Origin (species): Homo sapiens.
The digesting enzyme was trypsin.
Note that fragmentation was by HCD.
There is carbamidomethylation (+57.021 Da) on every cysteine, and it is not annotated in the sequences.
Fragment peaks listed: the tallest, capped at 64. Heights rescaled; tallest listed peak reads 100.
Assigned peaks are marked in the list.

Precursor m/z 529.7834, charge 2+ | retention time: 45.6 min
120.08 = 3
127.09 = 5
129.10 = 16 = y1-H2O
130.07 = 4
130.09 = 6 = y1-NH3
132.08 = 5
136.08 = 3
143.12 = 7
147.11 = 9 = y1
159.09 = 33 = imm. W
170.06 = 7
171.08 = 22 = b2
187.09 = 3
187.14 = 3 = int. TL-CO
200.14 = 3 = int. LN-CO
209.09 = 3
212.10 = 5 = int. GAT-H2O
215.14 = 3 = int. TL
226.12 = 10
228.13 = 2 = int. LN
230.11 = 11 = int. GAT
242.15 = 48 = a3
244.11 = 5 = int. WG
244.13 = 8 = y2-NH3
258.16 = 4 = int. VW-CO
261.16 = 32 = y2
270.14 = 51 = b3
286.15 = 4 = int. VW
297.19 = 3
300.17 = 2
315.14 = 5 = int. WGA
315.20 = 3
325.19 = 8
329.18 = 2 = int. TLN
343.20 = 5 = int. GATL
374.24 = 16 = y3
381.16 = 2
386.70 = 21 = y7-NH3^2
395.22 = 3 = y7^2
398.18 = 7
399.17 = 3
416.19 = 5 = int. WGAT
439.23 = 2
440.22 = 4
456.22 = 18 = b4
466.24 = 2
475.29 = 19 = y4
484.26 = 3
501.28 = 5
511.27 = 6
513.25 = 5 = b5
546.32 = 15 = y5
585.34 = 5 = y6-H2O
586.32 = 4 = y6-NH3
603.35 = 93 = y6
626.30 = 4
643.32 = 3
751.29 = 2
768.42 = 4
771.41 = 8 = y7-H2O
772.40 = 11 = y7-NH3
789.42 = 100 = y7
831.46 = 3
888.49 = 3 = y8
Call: [+42.0106]-GAVWGATLNK (confident, 99%)
Elemental formula: C48H75N13O14
Species: Homo sapiens
Observed mass: 1057.552 Da
Residues whose order the peaks leave open: G1-A2